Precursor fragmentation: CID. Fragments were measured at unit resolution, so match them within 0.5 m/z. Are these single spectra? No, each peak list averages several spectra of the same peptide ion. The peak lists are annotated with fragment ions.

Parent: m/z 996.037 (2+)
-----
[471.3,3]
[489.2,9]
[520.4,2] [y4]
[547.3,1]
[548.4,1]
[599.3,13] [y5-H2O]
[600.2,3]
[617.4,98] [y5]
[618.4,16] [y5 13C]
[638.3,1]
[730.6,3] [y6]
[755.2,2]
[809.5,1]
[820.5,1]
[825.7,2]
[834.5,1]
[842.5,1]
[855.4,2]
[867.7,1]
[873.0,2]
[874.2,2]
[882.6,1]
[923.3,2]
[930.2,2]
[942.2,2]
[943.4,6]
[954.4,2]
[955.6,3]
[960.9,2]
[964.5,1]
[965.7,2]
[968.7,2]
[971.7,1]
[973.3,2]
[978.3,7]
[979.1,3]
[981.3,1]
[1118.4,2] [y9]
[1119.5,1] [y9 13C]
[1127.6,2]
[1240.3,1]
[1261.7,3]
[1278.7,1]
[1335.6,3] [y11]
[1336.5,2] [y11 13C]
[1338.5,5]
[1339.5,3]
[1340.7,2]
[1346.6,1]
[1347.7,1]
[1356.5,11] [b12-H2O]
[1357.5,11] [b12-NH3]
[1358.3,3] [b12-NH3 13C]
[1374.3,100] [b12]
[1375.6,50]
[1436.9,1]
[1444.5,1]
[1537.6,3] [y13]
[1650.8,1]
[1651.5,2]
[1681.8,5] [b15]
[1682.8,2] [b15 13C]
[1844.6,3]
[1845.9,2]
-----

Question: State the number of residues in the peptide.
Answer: 17 residues in total.

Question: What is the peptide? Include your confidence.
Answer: NIIITTGC(+57.02)QPYIPPLYK, secure